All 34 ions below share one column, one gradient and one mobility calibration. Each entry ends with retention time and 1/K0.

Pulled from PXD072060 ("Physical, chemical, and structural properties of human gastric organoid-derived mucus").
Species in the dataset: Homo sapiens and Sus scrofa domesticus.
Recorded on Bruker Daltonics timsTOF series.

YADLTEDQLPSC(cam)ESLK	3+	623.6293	35.5	0.796
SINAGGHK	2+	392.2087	1.7	0.740
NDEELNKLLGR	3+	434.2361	32.7	0.710
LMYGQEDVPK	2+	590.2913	23.2	0.863
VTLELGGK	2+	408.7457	21.5	0.721
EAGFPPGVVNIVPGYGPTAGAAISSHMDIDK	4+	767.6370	58.6	1.055
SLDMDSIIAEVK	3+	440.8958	50.0	0.729
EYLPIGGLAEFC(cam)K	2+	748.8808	50.7	0.977
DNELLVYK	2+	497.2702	25.9	0.800
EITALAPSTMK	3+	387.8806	26.6	0.749
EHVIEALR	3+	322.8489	16.5	0.674
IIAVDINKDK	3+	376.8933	21.1	0.702
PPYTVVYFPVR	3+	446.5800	44.8	0.770
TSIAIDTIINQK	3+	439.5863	38.9	0.738
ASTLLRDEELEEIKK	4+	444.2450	30.3	0.722
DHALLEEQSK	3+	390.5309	11.4	0.677
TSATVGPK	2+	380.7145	3.0	0.712
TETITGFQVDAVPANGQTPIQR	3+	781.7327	42.0	0.891
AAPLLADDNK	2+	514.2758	15.1	0.808
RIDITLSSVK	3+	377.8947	29.4	0.682
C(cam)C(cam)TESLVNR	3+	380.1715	13.5	0.701
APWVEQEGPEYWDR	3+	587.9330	39.7	0.763
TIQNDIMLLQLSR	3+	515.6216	51.2	0.779
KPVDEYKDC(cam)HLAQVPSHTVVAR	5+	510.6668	28.6	0.823
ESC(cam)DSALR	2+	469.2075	4.9	0.785
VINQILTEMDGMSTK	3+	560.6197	46.4	0.807
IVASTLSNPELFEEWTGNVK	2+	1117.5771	57.0	1.181
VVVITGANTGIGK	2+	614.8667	26.4	0.882
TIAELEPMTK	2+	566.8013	27.3	0.830
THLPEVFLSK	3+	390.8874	33.8	0.675
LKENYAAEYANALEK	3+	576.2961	33.2	0.767
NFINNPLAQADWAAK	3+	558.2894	48.0	0.794
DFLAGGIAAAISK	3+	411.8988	47.5	0.735
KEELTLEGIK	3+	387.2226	26.7	0.687